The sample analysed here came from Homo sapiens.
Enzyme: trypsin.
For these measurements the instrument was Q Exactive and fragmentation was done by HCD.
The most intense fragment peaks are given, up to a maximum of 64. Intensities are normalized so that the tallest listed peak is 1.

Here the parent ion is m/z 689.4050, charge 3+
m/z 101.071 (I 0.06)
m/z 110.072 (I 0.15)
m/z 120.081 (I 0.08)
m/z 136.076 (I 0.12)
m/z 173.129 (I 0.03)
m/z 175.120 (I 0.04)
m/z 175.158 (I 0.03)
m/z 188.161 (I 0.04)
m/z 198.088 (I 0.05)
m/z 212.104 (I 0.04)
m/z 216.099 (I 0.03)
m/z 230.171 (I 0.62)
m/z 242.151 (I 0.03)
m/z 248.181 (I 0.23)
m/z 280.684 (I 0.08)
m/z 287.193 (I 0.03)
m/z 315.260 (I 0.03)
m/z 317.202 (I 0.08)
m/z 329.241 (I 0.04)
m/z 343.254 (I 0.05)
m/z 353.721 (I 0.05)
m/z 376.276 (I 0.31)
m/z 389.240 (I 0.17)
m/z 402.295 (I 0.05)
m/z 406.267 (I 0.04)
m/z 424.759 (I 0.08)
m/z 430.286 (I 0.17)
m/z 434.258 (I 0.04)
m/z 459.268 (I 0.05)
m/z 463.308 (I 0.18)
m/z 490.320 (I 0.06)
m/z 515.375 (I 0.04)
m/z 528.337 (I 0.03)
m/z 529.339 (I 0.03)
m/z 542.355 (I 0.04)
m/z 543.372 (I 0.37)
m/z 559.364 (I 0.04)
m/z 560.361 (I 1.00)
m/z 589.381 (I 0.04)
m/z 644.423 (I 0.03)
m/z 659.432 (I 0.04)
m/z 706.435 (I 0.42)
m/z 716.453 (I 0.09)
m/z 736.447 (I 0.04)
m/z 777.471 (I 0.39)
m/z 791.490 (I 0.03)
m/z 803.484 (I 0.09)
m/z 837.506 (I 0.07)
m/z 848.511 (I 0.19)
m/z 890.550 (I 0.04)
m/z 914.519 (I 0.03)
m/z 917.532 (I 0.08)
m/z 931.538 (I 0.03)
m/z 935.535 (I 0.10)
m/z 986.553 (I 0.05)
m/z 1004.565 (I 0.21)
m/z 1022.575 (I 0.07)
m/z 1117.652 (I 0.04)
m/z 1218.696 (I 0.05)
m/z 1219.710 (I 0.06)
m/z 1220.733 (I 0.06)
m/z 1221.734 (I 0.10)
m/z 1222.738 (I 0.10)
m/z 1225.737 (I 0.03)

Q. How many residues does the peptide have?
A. The peptide is 16 residues long.

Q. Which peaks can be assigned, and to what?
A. y(1) (376.28) | y(2) (463.31) | y(3) (560.36) | y(3)^2 (280.68) | y(4) (659.43) | y(5) (716.45) | y(6) (803.48) | y(7) (931.54) | y(10) (1218.70) | b(1) (317.20) | b(2) (430.29) | b(3) (543.37) | b(4) (706.44) | b(5) (777.47) | b(6) (848.51) | b(7) (935.54) | b(8) (1022.58) | y(3)-H2O (542.36) | y(7)-NH3 (914.52) | b(7)-H2O (917.53) | b(8)-H2O (1004.57) | b(9)-H2O (1117.65) | a(2) (402.30) | a(3) (515.38) | QS-H2O internal (198.09) | QS internal (216.10) | LQ internal (242.15) | imm. Q (101.07) | imm. Y (136.08) | intact tag (230.17)

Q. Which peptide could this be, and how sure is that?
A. [+229.1629]-SLIYAASSLQSGVPSK[+229.1629]
Confidence: almost certain